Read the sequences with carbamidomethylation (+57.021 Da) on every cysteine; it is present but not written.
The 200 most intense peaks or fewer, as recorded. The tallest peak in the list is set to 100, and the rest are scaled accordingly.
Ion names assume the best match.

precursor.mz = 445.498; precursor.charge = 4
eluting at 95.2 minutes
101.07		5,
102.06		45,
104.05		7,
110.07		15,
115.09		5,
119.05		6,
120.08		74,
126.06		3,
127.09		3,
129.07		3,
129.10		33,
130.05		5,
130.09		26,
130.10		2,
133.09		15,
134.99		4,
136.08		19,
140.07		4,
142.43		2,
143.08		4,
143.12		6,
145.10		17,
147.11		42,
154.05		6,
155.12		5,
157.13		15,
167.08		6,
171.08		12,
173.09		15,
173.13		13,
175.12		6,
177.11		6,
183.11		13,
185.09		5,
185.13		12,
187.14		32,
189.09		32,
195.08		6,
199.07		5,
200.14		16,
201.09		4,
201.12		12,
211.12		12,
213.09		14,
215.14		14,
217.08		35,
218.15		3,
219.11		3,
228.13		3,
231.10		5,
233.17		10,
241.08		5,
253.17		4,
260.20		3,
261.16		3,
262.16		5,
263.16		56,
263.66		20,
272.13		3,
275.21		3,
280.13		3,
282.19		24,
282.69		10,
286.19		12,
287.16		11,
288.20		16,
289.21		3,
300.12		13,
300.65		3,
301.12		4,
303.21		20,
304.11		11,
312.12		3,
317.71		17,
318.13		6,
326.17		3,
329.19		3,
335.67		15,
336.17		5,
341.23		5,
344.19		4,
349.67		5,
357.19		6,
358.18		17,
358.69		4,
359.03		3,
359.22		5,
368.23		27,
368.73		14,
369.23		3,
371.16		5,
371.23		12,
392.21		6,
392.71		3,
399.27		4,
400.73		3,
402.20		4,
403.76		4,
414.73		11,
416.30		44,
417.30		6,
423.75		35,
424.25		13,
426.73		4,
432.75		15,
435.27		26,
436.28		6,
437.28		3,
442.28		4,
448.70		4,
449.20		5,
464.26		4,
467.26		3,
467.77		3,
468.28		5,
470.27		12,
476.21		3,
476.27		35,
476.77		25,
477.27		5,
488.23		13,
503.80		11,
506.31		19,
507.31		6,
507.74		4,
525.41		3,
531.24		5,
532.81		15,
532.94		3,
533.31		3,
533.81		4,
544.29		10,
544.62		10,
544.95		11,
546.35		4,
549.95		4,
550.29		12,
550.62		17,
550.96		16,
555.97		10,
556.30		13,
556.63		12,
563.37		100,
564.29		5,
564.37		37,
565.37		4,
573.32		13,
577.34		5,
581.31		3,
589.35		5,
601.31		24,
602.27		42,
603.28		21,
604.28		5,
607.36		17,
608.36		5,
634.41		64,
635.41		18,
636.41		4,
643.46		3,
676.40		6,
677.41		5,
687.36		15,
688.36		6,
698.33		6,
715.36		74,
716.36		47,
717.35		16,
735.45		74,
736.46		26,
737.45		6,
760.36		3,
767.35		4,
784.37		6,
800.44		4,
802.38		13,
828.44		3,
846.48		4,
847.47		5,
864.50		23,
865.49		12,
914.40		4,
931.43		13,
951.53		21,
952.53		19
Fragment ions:
m/z 563.37: y(4)
m/z 735.45: y(6)
m/z 715.36: b(6)
m/z 120.08: immonium F
m/z 634.41: y(5)
m/z 716.36: b(6) 13C
m/z 102.06: immonium E
m/z 416.30: y(3)
m/z 147.11: y(1)
m/z 564.37: y(4) 13C
m/z 217.08: internal-SE
m/z 423.75: y(7)-18(2+)
m/z 476.27: y(8)(2+)
m/z 129.10: y(1)-18
m/z 189.09: internal-SE-28
m/z 368.23: y(6)(2+)
m/z 736.46: y(6) 13C
m/z 130.09: y(1)-17
m/z 476.77: y(8)(2+) 13C
m/z 282.19: y(4)(2+)
m/z 601.31: b(5)
m/z 864.50: y(7)
m/z 951.53: y(8)
m/z 303.21: y(2)
m/z 952.53: y(8) 13C
m/z 635.41: y(5) 13C
m/z 145.10: internal-TA-28
m/z 317.71: y(5)(2+)
m/z 358.18: b(6)(2+)
m/z 200.14: y(3)-17(2+)
m/z 532.81: y(9)(2+)
m/z 173.09: internal-TA
m/z 157.13: a(2)
m/z 432.75: y(7)(2+)
m/z 213.09: internal-ET-18
m/z 368.73: y(6)(2+) 13C
m/z 300.12: internal-SET-18
m/z 424.25: y(7)-18(2+) 13C
m/z 488.23: internal-AREM
m/z 173.13: internal-LS-28
m/z 183.11: internal-LS-18
m/z 556.30: y(14)(3+) 13C
m/z 573.32: a(5)
m/z 185.13: b(2)
m/z 201.12: internal-LS
m/z 286.19: y(2)-17
m/z 470.27: b(4)
m/z 556.63: y(14)(3+) 13C2
m/z 544.95: b(14)(3+)
m/z 233.17: internal-FI-28
m/z 555.97: y(14)(3+)
m/z 282.69: y(4)(2+) 13C
m/z 104.05: immonium M
m/z 318.13: internal-SET
m/z 698.33: b(6)-17
m/z 357.19: internal-ARE
m/z 417.30: y(3) 13C
m/z 531.24: internal-REMN
m/z 477.27: y(8)(2+) 13C2
m/z 231.10: internal-ET
m/z 449.20: internal-ETAF
m/z 199.07: internal-SE-18
m/z 564.29: b(10)-18(2+)
m/z 359.22: y(6)-18(2+)
m/z 341.23: b(3)
m/z 349.67: b(6)-17(2+)
m/z 847.47: y(7)-17
m/z 399.27: y(3)-17
m/z 533.81: y(9)(2+) 13C2
m/z 846.48: y(7)-18
m/z 358.69: b(6)(2+) 13C
m/z 800.44: a(7)
m/z 565.37: y(4) 13C2
m/z 636.41: y(5) 13C2
m/z 442.28: a(4)
m/z 546.35: y(4)-17
m/z 301.12: internal-SET-18 13C
m/z 467.77: y(8)-18(2+) 13C
m/z 467.26: y(8)-18(2+)
m/z 219.11: internal-AF
m/z 828.44: b(7)
m/z 533.31: y(9)(2+) 13C
m/z 581.31: y(10)-17(2+)
m/z 369.23: y(6)(2+) 13C2
m/z 261.16: internal-FI
Matches:
  IAREMNLSETAFIRK (confidence 99%)
Molecular formula: C77H131N23O23S
Monoisotopic mass: 1777.9509 Da
Protein match: Phenazine biosynthesis-like domain-containing protein (PBLD, P30039)
Location: 38-52
Taxon: Homo sapiens
Precursor neutral mass: 1777.963 Da
Order not shown by the fragments: none

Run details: Organism: Homo sapiens. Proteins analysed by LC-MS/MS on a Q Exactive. Experimental condition: method: Q Exactive, LC-MS/MS. The protease here was trypsin. Which fragmentation method? HCD.